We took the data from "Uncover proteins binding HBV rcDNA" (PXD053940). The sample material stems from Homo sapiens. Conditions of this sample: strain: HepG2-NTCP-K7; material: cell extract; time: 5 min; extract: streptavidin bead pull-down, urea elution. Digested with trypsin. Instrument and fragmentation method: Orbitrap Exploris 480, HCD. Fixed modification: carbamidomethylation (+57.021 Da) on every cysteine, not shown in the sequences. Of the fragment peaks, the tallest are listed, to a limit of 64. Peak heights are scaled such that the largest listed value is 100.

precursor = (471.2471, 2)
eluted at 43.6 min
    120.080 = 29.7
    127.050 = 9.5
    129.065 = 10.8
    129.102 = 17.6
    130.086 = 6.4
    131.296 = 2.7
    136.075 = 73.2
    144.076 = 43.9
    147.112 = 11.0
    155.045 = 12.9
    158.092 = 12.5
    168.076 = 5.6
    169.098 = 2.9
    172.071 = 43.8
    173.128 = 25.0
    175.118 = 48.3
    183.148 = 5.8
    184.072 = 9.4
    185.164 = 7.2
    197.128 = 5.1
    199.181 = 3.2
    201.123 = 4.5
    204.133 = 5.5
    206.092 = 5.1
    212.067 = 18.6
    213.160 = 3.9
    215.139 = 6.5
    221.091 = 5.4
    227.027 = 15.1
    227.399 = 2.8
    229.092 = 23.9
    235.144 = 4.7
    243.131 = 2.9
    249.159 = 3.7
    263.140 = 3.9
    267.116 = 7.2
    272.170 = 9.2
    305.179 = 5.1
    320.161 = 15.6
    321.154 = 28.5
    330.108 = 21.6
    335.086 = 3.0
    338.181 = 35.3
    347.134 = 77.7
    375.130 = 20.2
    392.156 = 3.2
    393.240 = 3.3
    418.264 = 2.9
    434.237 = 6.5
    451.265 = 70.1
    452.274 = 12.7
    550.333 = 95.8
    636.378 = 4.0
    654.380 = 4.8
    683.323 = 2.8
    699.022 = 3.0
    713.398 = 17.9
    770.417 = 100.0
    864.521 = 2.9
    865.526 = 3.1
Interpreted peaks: immonium Y = 136.075, a1 = 144.076, y1-NH3 = 158.092, b1 = 172.071, y1 = 175.118, internal VI-CO = 185.164, b2-NH3 = 212.067, internal VI = 213.160, internal GY = 221.091, b2 = 229.092, internal YV-CO = 235.144, internal YV = 263.140, internal GYV = 320.161, y2-NH3 = 321.154, y2 = 338.181, b3-NH3 = 375.130, b3 = 392.156, y3-NH3 = 434.237, y3 = 451.265, y4 = 550.333, y5 = 713.398, y6 = 770.417
Proposed sequence: [+43.0058]-QGYVIYR
P(correct): 0.85
Alternative assignments: anything else, 0.15
Chemical formula: C43H64N12O12; Monoisotopic mass: 940.4767 Da; Mass error: +3.2 ppm; Matched intensity: 65%; Species: Homo sapiens; Precursor neutral mass: 940.480 Da